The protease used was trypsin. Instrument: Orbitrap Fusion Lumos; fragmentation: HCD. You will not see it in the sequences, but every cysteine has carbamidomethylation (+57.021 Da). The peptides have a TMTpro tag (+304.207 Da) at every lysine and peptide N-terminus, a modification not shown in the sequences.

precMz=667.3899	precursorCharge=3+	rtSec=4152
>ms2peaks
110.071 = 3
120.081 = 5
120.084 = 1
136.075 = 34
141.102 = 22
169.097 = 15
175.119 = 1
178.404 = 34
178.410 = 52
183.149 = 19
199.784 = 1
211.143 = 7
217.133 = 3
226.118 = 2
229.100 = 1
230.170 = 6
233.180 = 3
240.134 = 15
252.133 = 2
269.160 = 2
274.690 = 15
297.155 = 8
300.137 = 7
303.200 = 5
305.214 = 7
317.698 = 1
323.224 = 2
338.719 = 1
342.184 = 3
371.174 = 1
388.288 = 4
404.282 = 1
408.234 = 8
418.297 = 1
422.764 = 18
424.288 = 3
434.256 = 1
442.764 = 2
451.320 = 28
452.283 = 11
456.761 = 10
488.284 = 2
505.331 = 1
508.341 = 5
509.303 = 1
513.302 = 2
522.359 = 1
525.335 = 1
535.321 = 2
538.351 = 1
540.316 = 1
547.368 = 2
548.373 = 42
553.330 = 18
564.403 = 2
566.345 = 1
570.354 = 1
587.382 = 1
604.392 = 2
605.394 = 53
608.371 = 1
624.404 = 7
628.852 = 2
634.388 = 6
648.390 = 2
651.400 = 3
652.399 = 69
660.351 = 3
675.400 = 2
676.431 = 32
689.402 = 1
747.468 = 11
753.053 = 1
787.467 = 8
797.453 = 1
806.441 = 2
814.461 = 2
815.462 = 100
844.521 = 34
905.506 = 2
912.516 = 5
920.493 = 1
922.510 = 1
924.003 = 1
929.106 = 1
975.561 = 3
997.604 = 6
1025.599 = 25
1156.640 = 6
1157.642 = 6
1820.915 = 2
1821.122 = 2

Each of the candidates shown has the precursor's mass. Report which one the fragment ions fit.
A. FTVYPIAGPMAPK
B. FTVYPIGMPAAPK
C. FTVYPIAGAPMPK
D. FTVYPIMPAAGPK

D: FTVYPIMPAAGPK. Per candidate, the matched b and y ions number 11 for A, 11 for B, 11 for C and 19 for D.

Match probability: 0.99
Explained peaks:
- Imm-F, 120.08
- Imm-Y, 136.08
- int. PA-CO, 141.10
- int. PA, 169.10
- int. PI-CO, 183.15
- int. PI, 211.14
- int. AGP, 226.12
- int. MP, 229.10
- int. PAA, 240.13
- y(2)++, 274.69
- int. PAAG, 297.16
- int. MPA, 300.14
- y(3)++, 303.20
- tag ion, 305.21
- y(4)++, 338.72
- int. PIM, 342.18
- int. MPAA, 371.17
- y(6)++, 422.76
- a(1), 424.29
- y(1), 451.32
- b(1), 452.28
- y(7)++, 488.28
- a(2), 525.34
- b(2)-H2O, 535.32
- y(2), 548.37
- b(2), 553.33
- y(3)-H2O, 587.38
- y(3), 605.39
- a(3), 624.40
- b(3)-H2O, 634.39
- b(3), 652.40
- y(4), 676.43
- y(5), 747.47
- a(4), 787.47
- b(4)-H2O, 797.45
- b(4), 815.46
- y(6), 844.52
- b(5), 912.52
- y(7), 975.56
- a(6), 997.60
- b(6), 1025.60
- b(7), 1156.64
- b(7) isotope, 1157.64